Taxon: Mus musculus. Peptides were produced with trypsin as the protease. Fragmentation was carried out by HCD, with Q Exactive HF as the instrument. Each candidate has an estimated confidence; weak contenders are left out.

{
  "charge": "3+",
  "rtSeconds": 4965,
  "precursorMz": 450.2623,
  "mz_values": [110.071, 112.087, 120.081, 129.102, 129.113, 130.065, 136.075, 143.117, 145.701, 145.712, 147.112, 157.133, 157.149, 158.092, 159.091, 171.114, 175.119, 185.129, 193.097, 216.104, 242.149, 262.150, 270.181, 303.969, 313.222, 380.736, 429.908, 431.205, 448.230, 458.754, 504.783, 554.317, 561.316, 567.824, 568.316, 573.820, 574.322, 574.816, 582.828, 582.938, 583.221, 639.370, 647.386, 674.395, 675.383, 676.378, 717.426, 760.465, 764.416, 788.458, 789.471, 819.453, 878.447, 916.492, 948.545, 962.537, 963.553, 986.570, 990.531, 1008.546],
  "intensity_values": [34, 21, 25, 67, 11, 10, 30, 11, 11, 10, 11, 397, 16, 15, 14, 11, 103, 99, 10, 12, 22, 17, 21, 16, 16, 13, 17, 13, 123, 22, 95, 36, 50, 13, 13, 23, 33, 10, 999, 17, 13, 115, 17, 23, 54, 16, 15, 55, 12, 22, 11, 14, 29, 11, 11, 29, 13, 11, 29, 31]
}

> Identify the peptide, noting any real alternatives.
{"ALKNLTFLWSR": "firm"}

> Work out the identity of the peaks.
175.119	y1
262.150	y2
448.230	y3
561.316	y4
582.828	y9++
639.370	y10++
185.129	b2
313.222	b3
788.458	b7
158.092	y1-NH3
431.205	y3-NH3
216.104	y3-NH3++
573.820	y9-H2O++
574.322	y9-NH3++
157.133	a2
760.465	a7
112.087	immonium R-NH3
120.081	immonium F
129.113	immonium R
159.091	immonium W

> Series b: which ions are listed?
b2, b3 and b7.

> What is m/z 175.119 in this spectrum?
m/z 175.119 = y1; the last residue (R), charge 1+.

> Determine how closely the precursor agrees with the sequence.
The mass error is -0.9 ppm, as the calculated m/z is 450.2627.

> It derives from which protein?
Cyclic nucleotide-binding domain-containing protein (A0AAQ4VMQ6), residues 822 to 832.